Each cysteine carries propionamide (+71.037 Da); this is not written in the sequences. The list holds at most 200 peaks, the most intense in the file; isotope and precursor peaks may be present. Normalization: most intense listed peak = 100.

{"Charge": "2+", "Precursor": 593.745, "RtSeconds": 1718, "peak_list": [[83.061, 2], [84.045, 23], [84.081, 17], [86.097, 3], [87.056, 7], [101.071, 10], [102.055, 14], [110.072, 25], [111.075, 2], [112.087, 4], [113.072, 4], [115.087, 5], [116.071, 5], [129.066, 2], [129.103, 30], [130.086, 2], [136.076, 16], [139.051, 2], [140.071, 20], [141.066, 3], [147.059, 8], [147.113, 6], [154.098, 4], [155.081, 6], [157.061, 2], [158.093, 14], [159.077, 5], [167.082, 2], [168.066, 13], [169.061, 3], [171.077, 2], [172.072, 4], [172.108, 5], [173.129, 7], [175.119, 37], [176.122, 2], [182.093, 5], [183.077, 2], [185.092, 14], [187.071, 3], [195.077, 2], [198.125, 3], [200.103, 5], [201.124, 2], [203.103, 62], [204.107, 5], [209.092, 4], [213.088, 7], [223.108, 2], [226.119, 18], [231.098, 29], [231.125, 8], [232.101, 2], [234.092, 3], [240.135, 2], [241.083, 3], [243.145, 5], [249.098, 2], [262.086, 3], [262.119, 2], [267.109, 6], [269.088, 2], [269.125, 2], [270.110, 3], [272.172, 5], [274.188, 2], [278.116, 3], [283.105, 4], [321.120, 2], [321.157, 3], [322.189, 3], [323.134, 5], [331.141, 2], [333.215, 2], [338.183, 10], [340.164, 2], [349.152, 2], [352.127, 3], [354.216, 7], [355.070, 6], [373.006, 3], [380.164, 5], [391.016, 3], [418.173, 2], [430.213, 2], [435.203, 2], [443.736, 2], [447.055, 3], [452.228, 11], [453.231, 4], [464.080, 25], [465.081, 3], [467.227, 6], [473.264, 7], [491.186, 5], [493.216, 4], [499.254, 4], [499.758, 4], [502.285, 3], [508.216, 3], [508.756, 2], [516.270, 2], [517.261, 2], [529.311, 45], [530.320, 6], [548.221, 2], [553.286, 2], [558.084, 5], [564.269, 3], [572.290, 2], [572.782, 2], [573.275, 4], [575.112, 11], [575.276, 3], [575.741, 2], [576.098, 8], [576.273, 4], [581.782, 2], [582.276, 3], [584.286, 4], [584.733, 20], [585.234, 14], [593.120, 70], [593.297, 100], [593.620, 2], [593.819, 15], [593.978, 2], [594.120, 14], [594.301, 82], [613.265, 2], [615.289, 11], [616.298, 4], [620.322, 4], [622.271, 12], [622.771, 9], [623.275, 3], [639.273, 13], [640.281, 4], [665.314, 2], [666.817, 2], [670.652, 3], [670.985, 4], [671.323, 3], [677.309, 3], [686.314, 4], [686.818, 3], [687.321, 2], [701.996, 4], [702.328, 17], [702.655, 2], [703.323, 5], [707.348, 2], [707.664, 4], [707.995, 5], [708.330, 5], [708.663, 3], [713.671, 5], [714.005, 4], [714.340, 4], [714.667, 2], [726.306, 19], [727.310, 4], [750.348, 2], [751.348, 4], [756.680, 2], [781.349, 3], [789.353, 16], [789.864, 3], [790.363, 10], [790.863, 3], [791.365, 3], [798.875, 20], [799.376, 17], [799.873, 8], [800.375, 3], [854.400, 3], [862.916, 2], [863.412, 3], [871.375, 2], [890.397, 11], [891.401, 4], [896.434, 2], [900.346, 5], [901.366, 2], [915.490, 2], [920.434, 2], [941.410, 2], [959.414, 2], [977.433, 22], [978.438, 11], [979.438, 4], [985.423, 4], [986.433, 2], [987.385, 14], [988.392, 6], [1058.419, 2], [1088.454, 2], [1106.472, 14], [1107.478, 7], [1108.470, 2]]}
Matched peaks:
imm. E-H2O: 84.045
a1: 101.071
imm. E: 102.055
imm. R-NH3: 112.087
imm. Y: 136.076
y1-NH3: 158.093
a2: 172.108
y1: 175.119
y1 iso1: 176.122
b2-H2O: 182.093
b2-NH3: 183.077
b2: 200.103
b3-H2O: 269.125
b3-NH3: 270.110
y2-NH3: 321.157
y2: 338.183
y3: 467.227
precursor-H2O++: 584.733
precursor-H2O++ iso1: 585.234
y5: 639.273
y5 iso1: 640.281
y6: 726.306
y6 iso1: 727.310
y7: 900.346
y8: 987.385
y8 iso1: 988.392
y9: 1058.419
First choice: QASCSGDEYR
Certainty: 99%
Chemical formula: C46H71N15O20S | Theoretical neutral mass: 1185.4721 Da | Backbone bonds with an ion: 8 of 9 | Protein: Phosphoacetylglucosamine mutase (PGM3, O95394) | Protein's organism: Homo sapiens | Residues whose order the peaks leave open: G6-D7

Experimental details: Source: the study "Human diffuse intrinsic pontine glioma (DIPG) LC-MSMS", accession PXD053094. This one is from Homo sapiens. Sample conditions: material: anti-Flag immunoprecipitate from whole-cell lysate; extract: Flag affinity pull-down, SDS-PAGE gel bands. The peptides come from proteins digested with trypsin. The spectra come from Q Exactive HF, and fragmentation was by HCD.